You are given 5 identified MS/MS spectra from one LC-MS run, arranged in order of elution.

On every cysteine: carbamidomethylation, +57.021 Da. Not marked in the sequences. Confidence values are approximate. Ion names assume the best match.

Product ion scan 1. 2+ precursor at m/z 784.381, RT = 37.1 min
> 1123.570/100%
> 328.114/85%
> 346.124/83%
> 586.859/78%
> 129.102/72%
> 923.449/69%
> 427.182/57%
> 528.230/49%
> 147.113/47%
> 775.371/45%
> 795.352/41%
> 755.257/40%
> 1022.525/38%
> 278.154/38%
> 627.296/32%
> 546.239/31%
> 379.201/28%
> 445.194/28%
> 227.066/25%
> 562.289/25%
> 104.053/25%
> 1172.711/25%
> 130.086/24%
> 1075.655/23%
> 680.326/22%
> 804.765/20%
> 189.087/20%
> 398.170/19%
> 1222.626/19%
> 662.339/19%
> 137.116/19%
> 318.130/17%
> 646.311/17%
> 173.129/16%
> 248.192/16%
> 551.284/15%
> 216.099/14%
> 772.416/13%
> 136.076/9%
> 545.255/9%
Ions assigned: y1 +K at 147.113; y2 +M at 278.154; y3 +T at 379.201; y5 +TA at 551.284; y6 +E at 680.326; y7 +D at 795.352; y8 +K at 923.449; y9 +V at 1022.525; y10 +T at 1123.570; y10 2+ at 562.289; y11 +V at 1222.626; y12 2+ +T at 662.339; b3 +(+42.01)-SDT at 346.124; b4 +V at 445.194; b5 +T at 546.239; y1-H2O at 129.102; y1-NH3 at 130.086; b2-H2O at 227.066; b3-H2O at 328.114; b4-H2O at 427.182; b5-H2O at 528.230; b6-H2O at 627.296; a3 at 318.130; prec-H2O 2+ at 775.371; M immonium at 104.053
Candidates: {"(+42.01)-SDTVTVKDETATMK": "very strong"}
Modified residues: acetylation on the N-terminus
Theoretical neutral mass: 1566.7447 Da
Source protein: R3H domain-containing protein 1 (R3HDM1, Q15032)

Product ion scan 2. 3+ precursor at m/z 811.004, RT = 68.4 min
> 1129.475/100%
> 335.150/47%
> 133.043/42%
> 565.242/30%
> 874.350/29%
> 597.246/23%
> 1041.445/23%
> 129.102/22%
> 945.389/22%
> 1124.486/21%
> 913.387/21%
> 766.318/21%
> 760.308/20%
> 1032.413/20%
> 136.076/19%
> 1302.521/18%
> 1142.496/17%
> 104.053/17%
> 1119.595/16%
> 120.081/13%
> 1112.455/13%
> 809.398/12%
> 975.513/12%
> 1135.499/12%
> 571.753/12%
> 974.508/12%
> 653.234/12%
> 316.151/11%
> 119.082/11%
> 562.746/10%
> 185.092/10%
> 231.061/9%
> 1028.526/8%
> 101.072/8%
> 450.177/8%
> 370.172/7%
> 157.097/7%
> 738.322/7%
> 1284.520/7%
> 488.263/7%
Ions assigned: y2 +CR at 335.150; y3 +D at 450.177; y4 +F at 597.246; y5 +Y at 760.308; y6 +N at 874.350; y7 +A at 945.389; y8 +S at 1032.413; y9 +P at 1129.475; y9 2+ at 565.242; b2 +DD at 231.061; b6 at 653.234; b7 +I at 766.318; b8 +F at 913.387; b9 +Q at 1041.445; b10 +T at 1142.496; b10 2+ at 571.753; b11 +C at 1302.521; y9-NH3 at 1112.455; b10-H2O at 1124.486; b10-H2O 2+ at 562.746; b11-H2O at 1284.520; a7 at 738.322; int PS-CO at 157.097; int PS at 185.092; int PSAN at 370.172; Q immonium at 101.072; M immonium at 104.053; F immonium at 120.081; C(cam) immonium at 133.043; Y immonium at 136.076
Candidates: {"DDMGPHIFQTCPSANYFDCR": "very strong"}
Modified residues: only the fixed ones
Theoretical neutral mass: 2429.9827 Da
Source protein: Proteasome subunit alpha type-1 (PSMA1, P25786)

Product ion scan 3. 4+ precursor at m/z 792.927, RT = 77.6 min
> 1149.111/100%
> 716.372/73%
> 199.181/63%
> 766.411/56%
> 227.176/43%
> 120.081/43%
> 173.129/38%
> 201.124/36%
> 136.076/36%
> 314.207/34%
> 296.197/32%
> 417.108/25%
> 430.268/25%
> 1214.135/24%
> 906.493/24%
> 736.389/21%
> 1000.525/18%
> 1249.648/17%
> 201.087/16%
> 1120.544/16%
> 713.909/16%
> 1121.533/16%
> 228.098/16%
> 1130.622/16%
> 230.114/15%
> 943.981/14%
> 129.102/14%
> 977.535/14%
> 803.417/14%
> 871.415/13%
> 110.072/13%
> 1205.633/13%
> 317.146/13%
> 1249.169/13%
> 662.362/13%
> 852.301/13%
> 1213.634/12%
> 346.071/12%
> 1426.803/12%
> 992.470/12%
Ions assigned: y4 at 430.268; y10 at 1130.622; y13 +PAK at 1426.803; y13 2+ at 713.909; y16 2+ +CYH at 943.981; y17 2+ +L at 1000.525; y20 2+ +PSI at 1149.111; y20 3+ at 766.411; y21 2+ +E at 1213.634; y27 4+ at 736.389; b2 +LL at 227.176; b3 +S at 314.207; b23 2+ at 1249.648; y1-H2O at 129.102; b3-H2O at 296.197; a2 at 199.181; int LS-CO at 173.129; int AE at 201.087; int LS at 201.124; int SAA at 230.114; int SSAA at 317.146; H immonium at 110.072; F immonium at 120.081; Y immonium at 136.076; y21 2+ M+1 at 1214.135
Candidates: {"LLSLSSAAEPSILCYHPAKPFQSQLPSVK": "strong"}
Modified residues: only the fixed ones
Theoretical neutral mass: 3167.6689 Da
Source protein: E3 ubiquitin-protein ligase MYCBP2 (MYCBP2, O75592)

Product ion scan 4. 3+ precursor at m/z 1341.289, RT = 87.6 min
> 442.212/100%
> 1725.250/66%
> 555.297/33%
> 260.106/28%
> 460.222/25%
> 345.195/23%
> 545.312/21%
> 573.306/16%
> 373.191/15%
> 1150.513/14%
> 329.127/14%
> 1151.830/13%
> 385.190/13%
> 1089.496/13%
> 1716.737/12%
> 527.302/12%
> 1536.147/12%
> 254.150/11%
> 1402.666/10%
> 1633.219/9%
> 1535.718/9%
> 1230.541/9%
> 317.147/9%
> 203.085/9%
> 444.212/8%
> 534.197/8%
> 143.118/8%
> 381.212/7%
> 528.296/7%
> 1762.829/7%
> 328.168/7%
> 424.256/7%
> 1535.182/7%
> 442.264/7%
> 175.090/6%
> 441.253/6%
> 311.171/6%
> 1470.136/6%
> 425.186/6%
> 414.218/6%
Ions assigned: y4 at 317.147; y6 +CG at 534.197; y14 at 1402.666; y28 2+ at 1535.182; y30 2+ +PV at 1633.219; b2 +AM at 203.085; b3 +G at 260.106; b4 +I at 373.191; b5 +S at 460.222; b6 +I at 573.306; b5-H2O at 442.212; b6-H2O at 555.297; a2 at 175.090; a4 at 345.195; a6 at 545.312; int PVM at 328.168; int PSPV at 381.212
Candidates: {"AMGISIPSPVMENNFVDLTEDTEEPKKTDVAECGPGGS": "strong"}
Modified residues: only the fixed ones
Theoretical neutral mass: 4020.8279 Da
Source protein: Bromodomain-containing protein 7 (BRD7, Q9NPI1)

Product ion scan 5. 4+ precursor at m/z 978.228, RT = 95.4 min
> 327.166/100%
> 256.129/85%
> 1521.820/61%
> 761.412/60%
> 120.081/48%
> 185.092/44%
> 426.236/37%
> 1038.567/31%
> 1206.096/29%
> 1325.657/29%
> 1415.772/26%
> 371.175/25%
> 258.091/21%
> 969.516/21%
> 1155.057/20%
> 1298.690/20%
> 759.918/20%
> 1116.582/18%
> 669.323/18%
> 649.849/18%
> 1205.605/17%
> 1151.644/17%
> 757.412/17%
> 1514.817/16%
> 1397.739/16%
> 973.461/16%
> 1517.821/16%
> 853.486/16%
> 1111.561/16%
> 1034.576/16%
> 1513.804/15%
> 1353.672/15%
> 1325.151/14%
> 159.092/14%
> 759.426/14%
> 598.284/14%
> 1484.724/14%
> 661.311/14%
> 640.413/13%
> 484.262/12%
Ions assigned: y5 at 661.311; y20 2+ at 1111.561; y21 2+ +S at 1155.057; y22 2+ +T at 1205.605; y25 2+ +PAA at 1325.151; y26 2+ +G at 1353.672; b2 +(+42.01)-AA at 185.092; b3 +A at 256.129; b4 +A at 327.166; b5 +V at 426.236; F immonium at 120.081; W immonium at 159.092; y25 2+ M+1 at 1325.657
Candidates: {"(+42.01)-AAAAVNGAAGFSSSGPAATSGAVLQAATGMYEQLKGEWNR": "strong"}
Modified residues: acetylation on the N-terminus
Theoretical neutral mass: 3908.8752 Da
Source protein: 26S proteasome non-ATPase regulatory subunit 8 (PSMD8, P48556)

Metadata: The origin of the sample is Homo sapiens. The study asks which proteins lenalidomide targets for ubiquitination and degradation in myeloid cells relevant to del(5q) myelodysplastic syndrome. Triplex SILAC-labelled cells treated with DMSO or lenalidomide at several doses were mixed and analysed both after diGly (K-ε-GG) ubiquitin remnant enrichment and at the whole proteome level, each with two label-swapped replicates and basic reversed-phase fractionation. Experimental condition: extract: whole proteome; method: triplex SILAC (light/medium/heavy), basic reversed-phase fractionation, Q Exactive; silac mix: light DMSO, medium lenalidomide 1 uM, heavy lenalidomide 10 uM; fraction: 08. The fragmentation method was HCD.